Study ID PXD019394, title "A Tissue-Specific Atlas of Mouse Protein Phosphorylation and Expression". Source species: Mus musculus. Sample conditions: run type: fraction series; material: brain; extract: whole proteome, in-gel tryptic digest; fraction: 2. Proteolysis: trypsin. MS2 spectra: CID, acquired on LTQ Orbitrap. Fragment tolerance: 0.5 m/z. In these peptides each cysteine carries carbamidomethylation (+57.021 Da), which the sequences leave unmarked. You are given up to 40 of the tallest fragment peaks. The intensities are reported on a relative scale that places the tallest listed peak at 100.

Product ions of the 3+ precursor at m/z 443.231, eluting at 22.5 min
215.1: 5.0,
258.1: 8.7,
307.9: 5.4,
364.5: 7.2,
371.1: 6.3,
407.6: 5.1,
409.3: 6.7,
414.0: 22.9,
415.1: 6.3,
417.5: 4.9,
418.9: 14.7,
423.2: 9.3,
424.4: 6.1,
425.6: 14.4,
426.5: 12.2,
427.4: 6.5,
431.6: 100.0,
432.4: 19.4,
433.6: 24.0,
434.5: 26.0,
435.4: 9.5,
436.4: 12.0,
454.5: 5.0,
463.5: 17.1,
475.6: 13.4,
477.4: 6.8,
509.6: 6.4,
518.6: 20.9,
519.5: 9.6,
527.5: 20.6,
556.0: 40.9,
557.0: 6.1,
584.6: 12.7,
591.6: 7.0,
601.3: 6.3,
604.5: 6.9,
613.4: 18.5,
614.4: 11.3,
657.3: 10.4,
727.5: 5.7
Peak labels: {"y2-NH3 or b2-NH3": 258.1, "y5²⁺": 307.9, "y6²⁺": 364.5, "y7²⁺": 414.0, "y8²⁺": 463.5, "y4": 477.4, "y9²⁺ or b9²⁺": 527.5, "y10²⁺": 584.6, "b5": 601.3, "y6": 727.5}
Potential peptides:
* CNQVVLHTTQK (confidence 99%)
Mods: only the fixed ones; Chemical formula: C55H94N18O18S; Theoretical neutral mass: 1326.6714 Da; Bond coverage: 6 of 10; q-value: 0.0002; Measured neutral mass: 1326.671 Da; Residues whose order the peaks leave open: N2-Q3, T8-K11